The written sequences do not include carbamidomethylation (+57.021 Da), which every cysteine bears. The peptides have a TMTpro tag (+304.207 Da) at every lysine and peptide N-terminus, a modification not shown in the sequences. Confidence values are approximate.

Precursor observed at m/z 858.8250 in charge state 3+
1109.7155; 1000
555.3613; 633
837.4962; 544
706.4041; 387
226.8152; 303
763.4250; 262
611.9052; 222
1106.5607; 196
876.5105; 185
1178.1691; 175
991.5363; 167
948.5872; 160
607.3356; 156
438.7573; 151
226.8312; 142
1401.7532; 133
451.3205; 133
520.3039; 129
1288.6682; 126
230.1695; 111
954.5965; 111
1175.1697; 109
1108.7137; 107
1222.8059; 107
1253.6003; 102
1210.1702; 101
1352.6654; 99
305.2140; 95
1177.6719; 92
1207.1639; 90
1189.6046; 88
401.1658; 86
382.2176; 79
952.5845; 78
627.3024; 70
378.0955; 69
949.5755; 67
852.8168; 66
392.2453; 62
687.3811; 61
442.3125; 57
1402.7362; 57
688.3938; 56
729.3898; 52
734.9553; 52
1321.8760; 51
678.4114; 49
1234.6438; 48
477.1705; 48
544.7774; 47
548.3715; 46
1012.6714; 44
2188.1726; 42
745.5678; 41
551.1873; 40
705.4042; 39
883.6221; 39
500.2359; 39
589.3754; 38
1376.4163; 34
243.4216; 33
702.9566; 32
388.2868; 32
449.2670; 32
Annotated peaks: {"y1 +K": 451.3205, "y2 +K": 883.6221, "y2²⁺": 442.3125, "y3 +E": 1012.6714, "y4 +P": 1109.7155, "y4²⁺": 555.3613, "y5 +I": 1222.8059, "y5²⁺": 611.9052, "y6 +V": 1321.8760, "y7²⁺ +M(+15.99)": 734.9553, "b1 +S": 392.2453, "b2 +G": 449.2670, "b3 +A": 520.3039, "b4 +S": 607.3356, "b5 +V": 706.4041, "b6 +G": 763.4250, "b7 +I": 876.5105, "b8 +D": 991.5363, "b9 +D": 1106.5607, "b10 +M(+15.99)": 1253.6003, "b11 +V": 1352.6654, "y7-CH4SO²⁺": 702.9566, "b5-H2O": 688.3938, "b10-CH4SO": 1189.6046, "b11-CH4SO": 1288.6682, "b12-CH4SO": 1401.7532, "a5": 678.4114, "prec-CH4SO³⁺": 837.4962, "prec-H2O³⁺": 852.8168, "DDM(+15.99) internal": 378.0955, "GIDD internal": 401.1658, "intact tag": 305.2140}
First choice: SGASVGIDDM(+15.99)VIPEKK
Confidence: 0.99
Monoisotopic mass: 2573.4556 Da
Precursor mass error: -1.0 ppm
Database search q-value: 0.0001
Neutral mass: 2573.453 Da

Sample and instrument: Digest: trypsin. Spectra were acquired on Orbitrap Fusion Lumos.